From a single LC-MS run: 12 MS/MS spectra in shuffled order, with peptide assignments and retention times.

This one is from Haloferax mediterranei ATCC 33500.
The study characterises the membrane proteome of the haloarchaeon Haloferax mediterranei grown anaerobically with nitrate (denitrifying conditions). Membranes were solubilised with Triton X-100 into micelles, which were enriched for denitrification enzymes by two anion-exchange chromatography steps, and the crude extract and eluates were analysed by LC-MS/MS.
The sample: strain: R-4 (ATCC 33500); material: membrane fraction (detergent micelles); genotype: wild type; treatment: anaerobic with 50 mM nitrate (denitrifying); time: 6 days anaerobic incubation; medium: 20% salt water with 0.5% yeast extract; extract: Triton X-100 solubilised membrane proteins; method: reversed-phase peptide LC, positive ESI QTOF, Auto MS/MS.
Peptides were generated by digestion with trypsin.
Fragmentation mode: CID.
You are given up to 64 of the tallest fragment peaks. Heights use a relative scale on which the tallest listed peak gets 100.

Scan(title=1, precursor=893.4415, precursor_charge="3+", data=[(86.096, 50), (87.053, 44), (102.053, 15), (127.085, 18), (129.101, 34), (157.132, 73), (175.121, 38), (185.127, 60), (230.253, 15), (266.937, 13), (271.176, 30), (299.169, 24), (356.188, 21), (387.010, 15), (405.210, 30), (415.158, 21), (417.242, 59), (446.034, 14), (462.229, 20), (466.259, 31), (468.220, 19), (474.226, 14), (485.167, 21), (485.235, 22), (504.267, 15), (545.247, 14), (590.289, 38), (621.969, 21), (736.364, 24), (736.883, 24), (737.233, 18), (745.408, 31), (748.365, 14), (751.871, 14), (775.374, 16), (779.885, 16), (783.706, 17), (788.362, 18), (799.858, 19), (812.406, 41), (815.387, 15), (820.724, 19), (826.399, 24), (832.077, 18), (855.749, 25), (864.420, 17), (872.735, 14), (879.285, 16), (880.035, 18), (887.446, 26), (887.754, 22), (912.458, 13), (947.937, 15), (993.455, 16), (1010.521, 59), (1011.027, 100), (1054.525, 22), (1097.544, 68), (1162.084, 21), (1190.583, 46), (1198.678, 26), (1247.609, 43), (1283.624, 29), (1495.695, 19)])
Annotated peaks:
175.12  y1 +R
417.24  y3 +LE
736.36  y6 +FGD
864.42  y7 +Q
993.46  y8 +E
1495.70  y12
748.37  y12++
812.41  y13++ +K
912.46  y15++ +TV
1010.52  y17++ +PV
1097.54  y19++ +SS
1162.08  y20++ +E
1190.58  y21++ +G
1247.61  y22++ +N
832.08  y22+++
855.75  y23+++ +A
185.13  b2 +IA
299.17  b3 +N
356.19  b4 +G
485.24  b5 +E
157.13  a2
271.18  a3
887.45  precursor-H2O+++
86.10  imm L/I
102.05  imm E
1011.03  y17++ M+1
First choice: IANGESSPVTVKPYELEQFGDLER (highly likely, 90%)
tR = 79.2 min

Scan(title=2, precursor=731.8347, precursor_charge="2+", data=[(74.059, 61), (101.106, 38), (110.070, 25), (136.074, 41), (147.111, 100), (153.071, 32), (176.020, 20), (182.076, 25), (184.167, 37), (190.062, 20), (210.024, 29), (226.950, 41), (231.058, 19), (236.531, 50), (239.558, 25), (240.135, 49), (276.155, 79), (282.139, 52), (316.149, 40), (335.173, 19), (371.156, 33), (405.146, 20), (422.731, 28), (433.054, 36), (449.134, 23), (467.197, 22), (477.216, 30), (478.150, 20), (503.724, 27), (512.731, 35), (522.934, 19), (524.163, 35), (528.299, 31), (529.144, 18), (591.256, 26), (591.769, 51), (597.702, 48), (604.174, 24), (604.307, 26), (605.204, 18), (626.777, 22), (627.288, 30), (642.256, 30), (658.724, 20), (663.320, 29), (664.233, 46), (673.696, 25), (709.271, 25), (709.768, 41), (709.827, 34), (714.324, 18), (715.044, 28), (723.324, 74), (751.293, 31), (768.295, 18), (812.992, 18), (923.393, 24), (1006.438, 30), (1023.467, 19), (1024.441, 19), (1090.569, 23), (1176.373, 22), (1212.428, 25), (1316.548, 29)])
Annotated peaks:
147.11  y1 +K
276.16  y2 +E
591.26  y10++
626.78  y11++ +A
282.14  b3 +(-17.03)-QVA
923.39  b9
1024.44  b10 +T
512.73  b10++
1316.55  b12 +YE
335.17  b4-H2O
1006.44  b10-H2O
503.72  b10-H2O++
723.32  precursor-NH3++
74.06  imm T
101.11  imm K
110.07  imm H
136.07  imm Y
First choice: (-17.03)-QVAASNHMTTYEK (almost certain, 99%)
tR = 33.1 min

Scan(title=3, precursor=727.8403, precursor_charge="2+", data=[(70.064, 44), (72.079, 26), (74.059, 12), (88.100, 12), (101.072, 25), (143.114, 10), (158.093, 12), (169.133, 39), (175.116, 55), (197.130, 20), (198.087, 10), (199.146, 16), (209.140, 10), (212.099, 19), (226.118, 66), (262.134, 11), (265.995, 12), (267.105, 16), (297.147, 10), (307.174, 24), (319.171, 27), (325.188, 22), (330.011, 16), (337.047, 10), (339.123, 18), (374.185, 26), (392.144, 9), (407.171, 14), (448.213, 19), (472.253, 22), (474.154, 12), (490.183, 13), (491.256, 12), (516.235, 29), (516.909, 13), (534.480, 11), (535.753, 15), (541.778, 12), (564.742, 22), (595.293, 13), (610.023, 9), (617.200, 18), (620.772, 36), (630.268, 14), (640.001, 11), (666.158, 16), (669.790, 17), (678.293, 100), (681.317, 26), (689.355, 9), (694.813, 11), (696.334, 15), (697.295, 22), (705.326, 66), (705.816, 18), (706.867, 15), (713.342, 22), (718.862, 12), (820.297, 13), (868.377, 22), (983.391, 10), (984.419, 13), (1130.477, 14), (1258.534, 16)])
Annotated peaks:
175.12  y1 +R
319.17  y3 +GS
448.21  y4 +E
595.29  y5 +F
868.38  y8 +GSE
983.39  y9 +D
1130.48  y10 +F
1258.53  y11 +Q
678.29  y12++ +P
197.13  b2 +VP
325.19  b3 +Q
472.25  b4 +F
158.09  y1-NH3
620.77  y11-H2O++
669.79  y12-NH3++
307.17  b3-H2O
169.13  a2
226.12  internal-PQ
70.06  imm P
72.08  imm V
101.07  imm Q
First choice: VPQFDGSEFEGSR (highly likely, 90%)
tR = 50.8 min

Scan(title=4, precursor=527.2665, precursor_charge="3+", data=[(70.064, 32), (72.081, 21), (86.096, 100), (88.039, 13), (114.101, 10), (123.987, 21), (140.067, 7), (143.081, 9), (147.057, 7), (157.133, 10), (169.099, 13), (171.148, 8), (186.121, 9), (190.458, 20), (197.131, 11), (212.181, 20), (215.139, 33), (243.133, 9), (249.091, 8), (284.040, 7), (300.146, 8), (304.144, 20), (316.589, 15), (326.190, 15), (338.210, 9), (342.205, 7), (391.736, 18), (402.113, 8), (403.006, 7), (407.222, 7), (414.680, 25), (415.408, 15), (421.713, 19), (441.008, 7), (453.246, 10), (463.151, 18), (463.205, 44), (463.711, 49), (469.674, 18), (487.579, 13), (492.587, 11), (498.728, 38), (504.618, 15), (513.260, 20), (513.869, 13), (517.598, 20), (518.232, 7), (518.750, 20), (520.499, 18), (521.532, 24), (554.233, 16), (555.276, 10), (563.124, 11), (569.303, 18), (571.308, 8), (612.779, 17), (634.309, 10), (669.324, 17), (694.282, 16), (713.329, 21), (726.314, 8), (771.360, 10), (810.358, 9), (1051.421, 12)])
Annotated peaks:
713.33  y6
414.68  y7++ +D
463.21  y8++ +P
498.73  y9++ +A
555.28  y10++ +I
612.78  y11++ +D
669.32  y12++ +L
243.13  b2 +EI
810.36  y7-H2O
338.21  b3-H2O
215.14  a2
70.06  imm P
86.10  imm L/I
88.04  imm D
463.71  y8++ M+1
First choice: EILDIAPDGSEQHR (highly likely, 90%)
tR = 48.5 min

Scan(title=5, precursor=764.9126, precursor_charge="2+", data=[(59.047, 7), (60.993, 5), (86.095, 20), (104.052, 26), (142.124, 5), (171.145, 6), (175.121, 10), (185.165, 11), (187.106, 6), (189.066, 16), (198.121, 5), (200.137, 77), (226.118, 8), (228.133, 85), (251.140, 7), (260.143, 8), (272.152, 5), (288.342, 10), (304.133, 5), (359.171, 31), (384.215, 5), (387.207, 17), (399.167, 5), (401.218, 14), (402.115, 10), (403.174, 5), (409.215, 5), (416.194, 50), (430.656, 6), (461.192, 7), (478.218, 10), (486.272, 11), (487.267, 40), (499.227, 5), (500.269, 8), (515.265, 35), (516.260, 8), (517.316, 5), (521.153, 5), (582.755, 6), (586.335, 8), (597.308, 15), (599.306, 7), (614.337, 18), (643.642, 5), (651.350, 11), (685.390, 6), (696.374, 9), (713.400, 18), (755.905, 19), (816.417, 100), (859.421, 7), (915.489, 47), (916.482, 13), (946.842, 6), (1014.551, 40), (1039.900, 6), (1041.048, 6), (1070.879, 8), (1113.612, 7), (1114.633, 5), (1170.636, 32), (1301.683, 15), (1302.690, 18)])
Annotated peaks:
175.12  y1 +R
478.22  y4 +ESS
816.42  y7 +PQI
915.49  y8 +V
1014.55  y9 +V
1113.61  y10 +V
1170.64  y11 +G
1301.68  y12 +M
651.35  y12++
228.13  b2 +NI
359.17  b3 +M
416.19  b4 +G
515.27  b5 +V
614.34  b6 +V
713.40  b7 +V
461.19  y4-NH3
399.17  b4-NH3
597.31  b6-NH3
696.37  b7-NH3
200.14  a2
487.27  a5
586.34  a6
755.91  precursor-H2O++
198.12  internal-PQ-CO
226.12  internal-PQ
387.21  internal-MGVV
401.22  internal-IMGV
86.10  imm L/I
104.05  imm M
1302.69  y12 M+1
First choice: NIMGVVVPQIESSR (almost certain, 99%)
tR = 77.2 min

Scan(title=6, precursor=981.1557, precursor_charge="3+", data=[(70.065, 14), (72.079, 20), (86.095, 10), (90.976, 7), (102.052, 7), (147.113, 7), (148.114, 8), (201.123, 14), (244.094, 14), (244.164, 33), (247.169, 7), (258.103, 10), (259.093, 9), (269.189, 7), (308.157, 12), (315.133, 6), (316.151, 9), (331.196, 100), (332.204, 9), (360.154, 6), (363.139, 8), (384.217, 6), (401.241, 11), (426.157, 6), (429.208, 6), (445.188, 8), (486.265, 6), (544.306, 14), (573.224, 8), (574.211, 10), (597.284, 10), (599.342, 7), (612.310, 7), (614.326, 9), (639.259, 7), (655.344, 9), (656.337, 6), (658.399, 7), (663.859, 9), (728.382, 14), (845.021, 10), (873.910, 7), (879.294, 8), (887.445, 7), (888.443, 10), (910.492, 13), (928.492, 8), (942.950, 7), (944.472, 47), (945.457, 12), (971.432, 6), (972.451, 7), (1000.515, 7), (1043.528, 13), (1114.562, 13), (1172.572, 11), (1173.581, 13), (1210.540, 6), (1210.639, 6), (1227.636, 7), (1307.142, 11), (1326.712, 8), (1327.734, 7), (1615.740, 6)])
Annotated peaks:
147.11  y1 +K
244.16  y2 +P
331.20  y3 +S
544.31  y5 +NV
887.45  y8 +DDI
944.47  y9 +G
1043.53  y10 +V
1172.57  y11 +E
1615.74  y16
201.12  b2 +LS
316.15  b3 +D
599.34  b6 +IGI
728.38  b7 +E
928.49  b9 +TV
1114.56  b11 +AD
1227.64  b12 +L
1326.71  b13 +V
910.49  b9-H2O
244.09  internal-GAD
259.09  internal-EE
70.07  imm P
72.08  imm V
86.10  imm L/I
1173.58  y11 M+1
First choice: LSDIGIETVADLVGADAEEVGDDINVSPK (almost certain, 99%)
tR = 118.1 min

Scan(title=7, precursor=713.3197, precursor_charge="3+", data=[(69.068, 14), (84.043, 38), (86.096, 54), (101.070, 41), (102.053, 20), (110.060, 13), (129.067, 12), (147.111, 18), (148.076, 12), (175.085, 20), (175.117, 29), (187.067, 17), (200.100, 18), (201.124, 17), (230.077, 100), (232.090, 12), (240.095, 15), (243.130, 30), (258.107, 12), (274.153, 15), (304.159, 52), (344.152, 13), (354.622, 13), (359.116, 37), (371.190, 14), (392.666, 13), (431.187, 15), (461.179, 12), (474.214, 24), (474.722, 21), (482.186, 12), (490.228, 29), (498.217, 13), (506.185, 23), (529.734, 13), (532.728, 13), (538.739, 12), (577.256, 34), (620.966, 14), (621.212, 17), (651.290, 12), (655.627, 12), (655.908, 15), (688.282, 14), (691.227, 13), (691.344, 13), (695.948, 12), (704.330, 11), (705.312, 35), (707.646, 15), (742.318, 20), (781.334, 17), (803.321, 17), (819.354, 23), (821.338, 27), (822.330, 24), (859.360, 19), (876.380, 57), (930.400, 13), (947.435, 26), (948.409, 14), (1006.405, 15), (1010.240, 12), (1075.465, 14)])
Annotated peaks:
175.12  y1 +R
304.16  y2 +E
490.23  y4 +GE
577.26  y5 +S
705.31  y6 +Q
819.35  y7 +N
876.38  y8 +G
947.44  y9 +A
474.21  y9++
1075.47  y10 +Q
230.08  b2 +ND
359.12  b3 +E
506.19  b4 +F
621.21  b5 +D
821.34  b7 +SL
688.28  y6-NH3
344.15  y6-H2O++
859.36  y8-NH3
930.40  y9-NH3
529.73  y10-NH3++
691.23  b6-NH3
803.32  b7-H2O
707.65  precursor-NH3+++
129.07  internal-AG
200.10  internal-QA
201.12  internal-SL
240.10  internal-EQ-H2O
258.11  internal-EQ
371.19  internal-LEQ
84.04  imm E-H2O
86.10  imm L/I
101.07  imm Q
102.05  imm E
First choice: NDEFDSLLEQAGNQSGEER (highly likely, 90%)
tR = 69.7 min

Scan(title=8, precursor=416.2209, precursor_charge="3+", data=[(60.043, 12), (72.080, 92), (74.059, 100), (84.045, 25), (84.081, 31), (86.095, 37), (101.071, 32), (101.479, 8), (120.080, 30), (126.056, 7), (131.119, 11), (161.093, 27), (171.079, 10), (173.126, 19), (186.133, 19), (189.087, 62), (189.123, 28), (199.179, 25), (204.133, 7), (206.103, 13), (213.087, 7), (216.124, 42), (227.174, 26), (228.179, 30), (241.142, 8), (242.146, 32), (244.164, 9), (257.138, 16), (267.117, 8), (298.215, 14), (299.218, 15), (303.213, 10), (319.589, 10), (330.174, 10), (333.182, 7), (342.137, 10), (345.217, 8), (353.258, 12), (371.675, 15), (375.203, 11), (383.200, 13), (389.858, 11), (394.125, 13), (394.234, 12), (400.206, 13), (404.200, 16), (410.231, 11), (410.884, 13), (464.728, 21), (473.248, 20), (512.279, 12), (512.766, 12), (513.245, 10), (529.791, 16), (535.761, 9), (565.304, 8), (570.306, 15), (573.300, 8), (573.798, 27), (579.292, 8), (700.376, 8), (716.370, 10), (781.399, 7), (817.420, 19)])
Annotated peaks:
74.06  y1++ +K
204.13  y2 +G
333.18  y3 +E
716.37  y6 +FVH
817.42  y7 +T
473.25  y8++ +Q
529.79  y9++ +L
573.30  y10++ +S
189.09  b2 +TS
400.21  y7-H2O++
464.73  y8-NH3++
171.08  b2-H2O
161.09  a2
513.25  internal-FVHE
72.08  imm V
84.05  imm E-H2O
84.08  imm K-NH3
86.10  imm L/I
101.07  imm Q
120.08  imm F
First choice: TSLQTFVHEGK (almost certain, 99%)
tR = 43.0 min

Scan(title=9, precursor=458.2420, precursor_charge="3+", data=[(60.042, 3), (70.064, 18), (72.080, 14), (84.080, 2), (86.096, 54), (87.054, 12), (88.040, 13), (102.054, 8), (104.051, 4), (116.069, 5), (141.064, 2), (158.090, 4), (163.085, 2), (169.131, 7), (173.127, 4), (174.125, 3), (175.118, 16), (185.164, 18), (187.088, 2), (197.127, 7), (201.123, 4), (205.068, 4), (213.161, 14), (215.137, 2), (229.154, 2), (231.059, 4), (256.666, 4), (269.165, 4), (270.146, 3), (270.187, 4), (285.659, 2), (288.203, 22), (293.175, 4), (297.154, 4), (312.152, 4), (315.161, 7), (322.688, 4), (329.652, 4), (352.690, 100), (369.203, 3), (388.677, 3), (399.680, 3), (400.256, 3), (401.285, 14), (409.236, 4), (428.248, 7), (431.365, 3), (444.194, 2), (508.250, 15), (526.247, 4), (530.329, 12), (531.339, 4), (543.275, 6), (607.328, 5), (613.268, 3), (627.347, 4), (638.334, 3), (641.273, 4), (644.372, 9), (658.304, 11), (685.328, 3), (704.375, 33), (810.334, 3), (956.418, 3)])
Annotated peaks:
175.12  y1 +R
288.20  y2 +I
401.29  y3 +I
530.33  y4 +E
644.37  y5 +N
322.69  y5++
201.12  b2 +LS
315.16  b3 +N
428.25  b4 +L
543.28  b5 +D
658.30  b6 +D
158.09  y1-NH3
627.35  y5-NH3
297.15  b3-H2O
526.25  b5-NH3
641.27  b6-NH3
173.13  a2
400.26  a4
86.10  imm L/I
87.05  imm N
88.04  imm D
102.05  imm E
First choice: LSNLDDANEIIR (almost certain, 99%)
tR = 56.0 min

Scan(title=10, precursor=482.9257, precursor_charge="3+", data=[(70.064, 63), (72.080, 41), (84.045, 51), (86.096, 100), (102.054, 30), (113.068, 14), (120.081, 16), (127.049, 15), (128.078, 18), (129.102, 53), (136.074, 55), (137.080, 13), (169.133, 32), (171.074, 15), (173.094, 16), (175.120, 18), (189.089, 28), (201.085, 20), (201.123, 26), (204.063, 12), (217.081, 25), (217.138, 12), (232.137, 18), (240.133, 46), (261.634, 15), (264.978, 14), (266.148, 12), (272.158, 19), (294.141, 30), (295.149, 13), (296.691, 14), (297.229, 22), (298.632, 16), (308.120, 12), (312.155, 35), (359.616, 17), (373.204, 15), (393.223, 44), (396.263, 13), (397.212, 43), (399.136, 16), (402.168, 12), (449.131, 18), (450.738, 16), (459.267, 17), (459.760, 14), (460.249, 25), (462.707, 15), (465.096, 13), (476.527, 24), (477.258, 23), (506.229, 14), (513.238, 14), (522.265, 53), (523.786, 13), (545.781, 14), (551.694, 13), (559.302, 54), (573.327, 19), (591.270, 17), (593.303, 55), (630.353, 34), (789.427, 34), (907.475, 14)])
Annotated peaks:
175.12  y1 +R
393.22  y3 +FA
522.27  y4 +E
261.63  y4++
593.30  y5 +A
789.43  y7 +PV
459.27  y8++ +K
523.79  y9++ +E
559.30  y10++ +A
373.20  y10+++
217.08  b2 +ES
312.16  b3-H2O
907.48  b9-H2O
102.05  a1
189.09  a2
477.26  precursor-NH3+++
201.09  internal-AE
201.12  internal-SL
272.16  internal-SLA
70.06  imm P
72.08  imm V
84.05  imm E-H2O
86.10  imm L/I
120.08  imm F
First choice: ESLAEKPVAEFAR (almost certain, 99%)
tR = 47.4 min

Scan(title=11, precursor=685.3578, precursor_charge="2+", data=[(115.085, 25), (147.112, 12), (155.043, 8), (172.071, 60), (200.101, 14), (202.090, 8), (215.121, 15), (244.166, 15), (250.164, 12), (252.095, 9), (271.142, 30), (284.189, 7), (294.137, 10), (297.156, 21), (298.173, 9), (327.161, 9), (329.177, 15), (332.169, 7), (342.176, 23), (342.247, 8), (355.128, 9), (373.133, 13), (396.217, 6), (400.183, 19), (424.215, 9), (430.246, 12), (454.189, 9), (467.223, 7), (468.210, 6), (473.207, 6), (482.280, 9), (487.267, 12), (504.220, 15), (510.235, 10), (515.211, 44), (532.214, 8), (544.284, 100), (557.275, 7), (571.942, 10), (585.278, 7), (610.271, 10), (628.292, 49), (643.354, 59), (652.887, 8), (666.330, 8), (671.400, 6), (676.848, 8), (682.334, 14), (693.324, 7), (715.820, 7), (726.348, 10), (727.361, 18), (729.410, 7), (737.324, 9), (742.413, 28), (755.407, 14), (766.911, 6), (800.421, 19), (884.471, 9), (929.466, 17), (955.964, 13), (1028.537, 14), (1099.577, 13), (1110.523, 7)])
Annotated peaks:
147.11  y1 +K
244.17  y2 +P
430.25  y3 +W
671.40  y5 +QL
800.42  y6 +E
929.47  y7 +E
1028.54  y8 +V
1099.58  y9 +A
172.07  b2 +GN
271.14  b3 +V
342.18  b4 +A
155.04  b2-NH3
424.22  b5-NH3
676.85  precursor-NH3++
First choice: GNVAVEEQLWPK (almost certain, 99%)
tR = 63.1 min

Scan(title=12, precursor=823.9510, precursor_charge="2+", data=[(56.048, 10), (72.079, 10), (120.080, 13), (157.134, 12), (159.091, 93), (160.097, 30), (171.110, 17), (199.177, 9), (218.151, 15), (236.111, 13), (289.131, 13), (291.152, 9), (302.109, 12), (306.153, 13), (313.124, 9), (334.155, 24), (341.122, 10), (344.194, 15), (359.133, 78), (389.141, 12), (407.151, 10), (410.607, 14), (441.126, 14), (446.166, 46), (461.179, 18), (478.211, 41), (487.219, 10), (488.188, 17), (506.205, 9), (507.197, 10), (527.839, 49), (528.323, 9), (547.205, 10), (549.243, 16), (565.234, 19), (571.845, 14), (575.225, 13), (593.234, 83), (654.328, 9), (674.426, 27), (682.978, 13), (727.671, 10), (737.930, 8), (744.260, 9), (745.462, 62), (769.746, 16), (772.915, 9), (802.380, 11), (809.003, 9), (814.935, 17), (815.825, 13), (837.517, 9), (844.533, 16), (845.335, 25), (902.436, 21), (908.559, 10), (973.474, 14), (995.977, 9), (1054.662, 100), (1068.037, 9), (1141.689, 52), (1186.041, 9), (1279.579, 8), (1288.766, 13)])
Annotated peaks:
218.15  y2 +AK
674.43  y6
745.46  y7 +A
844.53  y8 +V
1054.66  y10 +PL
527.84  y10++
1141.69  y11 +S
1288.77  y12 +F
737.93  y13++ +W
359.13  b3 +GDW
506.21  b4 +F
593.23  b5 +S
902.44  b8 +PLV
973.47  b9 +A
341.12  b3-H2O
488.19  b4-H2O
575.23  b5-H2O
478.21  a4
814.94  precursor-H2O++
334.16  internal-WF
344.19  internal-PVF
72.08  imm V
120.08  imm F
159.09  imm W
First choice: GDWFSPLVAPVFIAK (almost certain, 99%)
tR = 112.6 min